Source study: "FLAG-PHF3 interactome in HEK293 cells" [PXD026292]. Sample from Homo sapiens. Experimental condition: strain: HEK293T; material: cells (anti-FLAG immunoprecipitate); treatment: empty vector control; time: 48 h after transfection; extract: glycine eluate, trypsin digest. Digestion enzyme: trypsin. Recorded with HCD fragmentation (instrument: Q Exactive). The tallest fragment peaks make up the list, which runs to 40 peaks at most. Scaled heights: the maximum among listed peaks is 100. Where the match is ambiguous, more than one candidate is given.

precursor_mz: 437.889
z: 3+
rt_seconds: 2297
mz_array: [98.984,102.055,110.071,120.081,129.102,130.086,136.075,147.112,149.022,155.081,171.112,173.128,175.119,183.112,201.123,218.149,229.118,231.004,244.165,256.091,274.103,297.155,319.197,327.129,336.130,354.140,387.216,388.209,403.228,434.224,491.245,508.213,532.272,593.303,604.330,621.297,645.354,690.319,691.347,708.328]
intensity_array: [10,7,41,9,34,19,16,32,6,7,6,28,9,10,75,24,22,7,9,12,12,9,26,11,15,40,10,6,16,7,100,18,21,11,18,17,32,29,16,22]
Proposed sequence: SEHPGLSIGDTAK (0.99)
Explained intensity: 70%
Protein's organism: Homo sapiens
Measured neutral mass: 1310.645 Da
Identified fragments: 102.06 immonium E, 110.07 immonium H, 129.10 y(1)-H2O, 130.09 y(1)-NH3, 147.11 y(1), 155.08 internal PG, 171.11 internal GL, 201.12 y(2)-NH3, 218.15 y(2), 256.09 internal GDT-H2O, 274.10 internal GDT, 319.20 y(3), 336.13 b(3)-H2O, 354.14 b(3), 434.22 y(4), 491.25 y(5), 508.21 b(5), 593.30 a(6), 604.33 y(6), 621.30 b(6), 690.32 b(7)-H2O, 708.33 b(7)